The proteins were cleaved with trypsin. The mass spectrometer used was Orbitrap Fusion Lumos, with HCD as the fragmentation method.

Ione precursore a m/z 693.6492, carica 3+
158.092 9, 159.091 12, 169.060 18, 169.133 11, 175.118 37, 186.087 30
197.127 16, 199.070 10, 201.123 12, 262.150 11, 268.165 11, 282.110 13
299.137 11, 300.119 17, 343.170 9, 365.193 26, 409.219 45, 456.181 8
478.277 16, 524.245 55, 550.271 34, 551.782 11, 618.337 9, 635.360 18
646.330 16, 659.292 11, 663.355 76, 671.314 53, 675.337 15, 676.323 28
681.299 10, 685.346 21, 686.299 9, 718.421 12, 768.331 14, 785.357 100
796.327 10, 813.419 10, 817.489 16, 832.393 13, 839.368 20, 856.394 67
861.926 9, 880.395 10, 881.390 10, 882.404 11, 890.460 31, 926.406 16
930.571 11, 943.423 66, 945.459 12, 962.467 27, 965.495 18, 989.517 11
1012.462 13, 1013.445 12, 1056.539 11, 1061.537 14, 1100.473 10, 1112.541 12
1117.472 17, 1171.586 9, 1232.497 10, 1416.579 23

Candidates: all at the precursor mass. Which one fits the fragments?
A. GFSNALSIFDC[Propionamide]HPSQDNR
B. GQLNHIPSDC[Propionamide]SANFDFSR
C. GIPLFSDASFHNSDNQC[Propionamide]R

The answer is B, GQLNHIPSDC[Propionamide]SANFDFSR.

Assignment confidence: very likely, 90%
What each peak is: y6 = 785.357, b6 = 663.355, y7 = 856.394, y8 = 943.423, y4 = 524.245, y5 = 671.314, y3 = 409.219, y1 = 175.118, b5 = 550.271, b2 = 186.087, b9 = 962.467, internal-LNH = 365.193, y12 = 1416.579, y7-NH3 = 839.368, b2-NH3 = 169.060, a6 = 635.360, internal-PSD = 300.119, y9 = 1117.472, y8-NH3 = 926.406, b6-NH3 = 646.330, internal-LNHI = 478.277, y6-NH3 = 768.331, internal-PSD-H2O = 282.110, y2 = 262.150, y10 = 1232.497, a2 = 158.092